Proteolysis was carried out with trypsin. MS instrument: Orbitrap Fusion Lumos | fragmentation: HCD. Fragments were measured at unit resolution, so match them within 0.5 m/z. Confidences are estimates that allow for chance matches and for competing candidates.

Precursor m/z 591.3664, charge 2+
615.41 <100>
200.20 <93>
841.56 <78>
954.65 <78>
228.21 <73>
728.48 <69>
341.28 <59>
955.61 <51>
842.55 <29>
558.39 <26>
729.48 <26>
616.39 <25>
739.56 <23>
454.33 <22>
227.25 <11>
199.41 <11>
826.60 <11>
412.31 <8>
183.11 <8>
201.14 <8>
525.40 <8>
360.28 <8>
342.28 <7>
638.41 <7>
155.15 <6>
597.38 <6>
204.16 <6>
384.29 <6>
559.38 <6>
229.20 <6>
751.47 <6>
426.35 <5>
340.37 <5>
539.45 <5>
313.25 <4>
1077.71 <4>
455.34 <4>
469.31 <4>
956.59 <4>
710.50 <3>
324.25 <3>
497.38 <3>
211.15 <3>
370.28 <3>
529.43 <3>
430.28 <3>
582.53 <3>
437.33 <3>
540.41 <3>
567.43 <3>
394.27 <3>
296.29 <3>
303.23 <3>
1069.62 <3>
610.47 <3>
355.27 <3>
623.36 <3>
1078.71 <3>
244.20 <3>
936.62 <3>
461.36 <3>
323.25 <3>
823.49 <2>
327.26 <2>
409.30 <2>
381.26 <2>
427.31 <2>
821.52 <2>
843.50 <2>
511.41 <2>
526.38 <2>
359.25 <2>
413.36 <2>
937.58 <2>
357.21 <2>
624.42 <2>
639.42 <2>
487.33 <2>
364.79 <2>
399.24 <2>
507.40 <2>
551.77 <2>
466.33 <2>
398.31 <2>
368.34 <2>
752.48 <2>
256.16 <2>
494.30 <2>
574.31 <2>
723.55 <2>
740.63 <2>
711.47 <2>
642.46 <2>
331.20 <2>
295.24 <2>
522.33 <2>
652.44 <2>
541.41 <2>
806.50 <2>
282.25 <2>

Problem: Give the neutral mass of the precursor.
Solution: 1180.718 Da, which is the difference m/z − 1.00728 multiplied by 2.

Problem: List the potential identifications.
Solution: {"NIILIGPTGVGK": "very high, 99%"}

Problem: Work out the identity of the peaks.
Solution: 200.20 (a2), 204.16 (y2), 211.15 (b2-NH3), 228.21 (b2), 303.23 (y3), 313.25 (a3), 323.25 (b3-H2O), 324.25 (b3-NH3), 341.28 (b3), 360.28 (y4), 412.31 (y9-H2O++), 426.35 (a4), 437.33 (b4-NH3), 454.33 (b4), 455.34 (b4 isotope), 461.36 (y5), 539.45 (a5), 558.39 (y6), 559.38 (y6 isotope), 567.43 (b5), 597.38 (y7-H2O), 615.41 (y7), 616.39 (y7 isotope), 710.50 (y8-H2O), 728.48 (y8), 729.48 (y8 isotope), 823.49 (y9-H2O), 841.56 (y9), 842.55 (y9 isotope), 936.62 (y10-H2O), 954.65 (y10), 955.61 (y10 isotope)

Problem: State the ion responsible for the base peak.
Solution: What appears at m/z 615.41 is y7, namely the last 7 residues (GPTGVGK), charge 1+.